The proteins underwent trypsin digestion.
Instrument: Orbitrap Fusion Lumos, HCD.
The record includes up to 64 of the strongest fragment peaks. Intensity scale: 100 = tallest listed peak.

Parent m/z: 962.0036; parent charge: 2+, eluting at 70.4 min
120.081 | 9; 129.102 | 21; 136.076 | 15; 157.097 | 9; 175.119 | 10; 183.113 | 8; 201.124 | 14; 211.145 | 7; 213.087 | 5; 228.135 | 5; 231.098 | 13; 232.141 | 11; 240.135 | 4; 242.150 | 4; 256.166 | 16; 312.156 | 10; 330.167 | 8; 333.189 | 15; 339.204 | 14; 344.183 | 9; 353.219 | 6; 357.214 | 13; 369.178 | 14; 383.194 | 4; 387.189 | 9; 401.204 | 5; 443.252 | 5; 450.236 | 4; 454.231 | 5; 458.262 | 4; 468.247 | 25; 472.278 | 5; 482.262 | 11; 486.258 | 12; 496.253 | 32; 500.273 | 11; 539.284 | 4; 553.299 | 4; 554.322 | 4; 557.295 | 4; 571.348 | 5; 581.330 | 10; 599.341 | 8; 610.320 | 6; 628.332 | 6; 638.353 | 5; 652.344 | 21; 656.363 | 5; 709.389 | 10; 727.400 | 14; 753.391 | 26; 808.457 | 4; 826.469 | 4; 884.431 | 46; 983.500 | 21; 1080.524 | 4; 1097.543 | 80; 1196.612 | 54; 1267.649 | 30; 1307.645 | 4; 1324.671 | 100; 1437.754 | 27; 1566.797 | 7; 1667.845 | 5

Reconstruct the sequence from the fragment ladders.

In neutral form, the 2+ precursor at m/z 962.0036 has a mass of 1921.993 Da.

Series: y; read from: C-terminus; start: water plus a proton (19.018):
y1 175.119: +156.101 = R
y2 232.141: +57.022 = G
y3 333.189: +101.048 = T
y4 496.253: +163.064 = Y
y 652.344: +156.091 = a gap consistent with R, or G + V
y 753.391: +101.047 = T
y 884.431: +131.040 = M
y 983.500: +99.069 = V
y 1097.543: +114.043 = N
y 1196.612: +99.069 = V
y 1267.649: +71.037 = A
y 1324.671: +57.022 = G
y 1437.754: +113.083 = L/I
y 1566.797: +129.043 = E
y 1667.845: +101.048 = T
MH+ exceeds the last y ion by 255.15, corresponding to a gap consistent with R + V

b ions: N-terminus first, starting mass one proton (1.007):
b 157.097: +156.090 = a gap consistent with R, or G + V
b 256.166: +99.069 = V
b 357.214: +101.048 = T
b 486.258: +129.044 = E
b 599.341: +113.083 = L/I
b 656.363: +57.022 = G
b 727.400: +71.037 = A
b 826.469: +99.069 = V

The steps fix [156.090 Da]VTELGAVNVMT[156.091 Da]YTGR, where a mass stands for residues that they leave open. Read L as L or I.

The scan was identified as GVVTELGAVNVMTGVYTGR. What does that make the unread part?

GV weighs 156.090, for the gap of 156.090.
GV weighs 156.090, for the gap of 156.091.
Total: 1921.993 Da calculated, 1921.993 Da from the precursor.

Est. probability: 99%
Ion assignments: y13 (1324.671) | y10 (1097.543) | y11 (1196.612) | y8 (884.431) | y4 (496.253) | y12 (1267.649) | y14 (1437.754) | y7 (753.391) | b5-H2O (468.247) | y6 (652.344) | a2 (129.102) | y9 (983.500) | b3 (256.166) | y3 (333.189) | Imm-Y (136.076) | b8 (727.400) | b4-H2O (339.204) | VT internal (201.124) | b4 (357.214) | TE internal (231.098) | b5 (486.258) | y2 (232.141) | b8-H2O (709.389) | b6-H2O (581.330) | y1 (175.119) | VTE-H2O internal (312.156) | TEL internal (344.183) | b2 (157.097) | VT-H2O internal (183.113) | b6 (599.341) | VTE internal (330.167) | y15 (1566.797) | TELG internal (401.204) | y16 (1667.845) | b7 (656.363) | TE-H2O internal (213.087) | b7-H2O (638.353) | GAV internal (228.135) | VTEL internal (443.252) | a6 (571.348) | b9 (826.469) | LGA internal (242.150) | y13-NH3 (1307.645) | y10-NH3 (1080.524) | a5 (458.262) | b9-H2O (808.457)